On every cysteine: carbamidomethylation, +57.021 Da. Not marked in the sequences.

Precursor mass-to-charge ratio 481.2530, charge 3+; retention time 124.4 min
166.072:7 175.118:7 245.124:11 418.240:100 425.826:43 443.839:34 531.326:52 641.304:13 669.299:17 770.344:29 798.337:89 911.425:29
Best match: ARDYYEILGVSR
Match probability: 0.90
Runners-up: none found
Matched peaks:
* 175.118 = y1
* 245.124 = y2-NH3
* 418.240 = y4
* 531.326 = y5
* 641.304 = a5
* 669.299 = b5
* 770.344 = a6
* 798.337 = b6
* 911.425 = b7

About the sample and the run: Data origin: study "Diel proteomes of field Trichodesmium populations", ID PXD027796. Recorded for this sample: organism: Trichodesmium; material: colonies of mixed morphology; setting: open ocean surface, subtropical Atlantic; extract: SDS protein extract, tryptic digest. Enzymatic digestion was performed using trypsin. Acquisition instrument: Q Exactive HF.